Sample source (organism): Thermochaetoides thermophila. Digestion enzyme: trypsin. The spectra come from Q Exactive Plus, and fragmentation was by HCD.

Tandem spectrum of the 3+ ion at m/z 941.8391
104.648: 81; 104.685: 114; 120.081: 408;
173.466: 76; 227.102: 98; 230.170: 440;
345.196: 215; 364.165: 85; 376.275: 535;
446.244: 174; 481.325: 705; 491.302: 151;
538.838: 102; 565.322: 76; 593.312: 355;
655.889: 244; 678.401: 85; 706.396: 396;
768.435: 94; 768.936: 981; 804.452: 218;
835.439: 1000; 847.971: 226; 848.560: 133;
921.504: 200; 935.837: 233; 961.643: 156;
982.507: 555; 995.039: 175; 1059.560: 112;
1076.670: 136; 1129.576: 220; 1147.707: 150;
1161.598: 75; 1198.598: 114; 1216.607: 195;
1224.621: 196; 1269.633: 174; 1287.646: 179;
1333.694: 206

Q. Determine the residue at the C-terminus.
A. Lysine, i.e. K.

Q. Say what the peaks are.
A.
- 120.081: immonium F
- 227.102: int(PE)
- 230.170: cleaved tag
- 345.196: b(1)
- 376.275: y(1)
- 446.244: b(2)
- 481.325: y(4)++
- 491.302: y(2)
- 538.838: y(5)++
- 565.322: a(3)
- 593.312: b(3)
- 655.889: y(7)++
- 678.401: a(4)
- 706.396: b(4)
- 768.936: y(9)++
- 804.452: y(10)++
- 835.439: b(5)
- 847.971: y(11)++
- 848.560: y(3)
- 921.504: y(12)++
- 935.837: precursor-H2O+++
- 961.643: y(4)
- 982.507: b(6)
- 995.039: y(13)++
- 1059.560: y(14)++
- 1076.670: y(5)
- 1129.576: b(7)
- 1147.707: y(6)
- 1198.598: b(8)-H2O
- 1216.607: b(8)
- 1224.621: b(17)++
- 1269.633: b(9)-H2O
- 1287.646: b(9)

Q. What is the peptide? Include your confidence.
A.
* [+229.1629]-DTFLEFFSAPEYADLK[+229.1629]DK[+229.1629] (99%)

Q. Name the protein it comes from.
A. Peptidase M1 leukotriene A4 hydrolase/aminopeptidase C-terminal domain-containing protein (CTHT_0062520, G0SE57, Chaetomium thermophilum), residues 425 to 442.

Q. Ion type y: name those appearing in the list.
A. y1, y2, y3, y4, y5, y6, y7, y9, y10, y11, y12, y13 and y14.

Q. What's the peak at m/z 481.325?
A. Assignment for m/z 481.325: y(4)++, i.e. the last 4 residues (LKDK), charge 2+.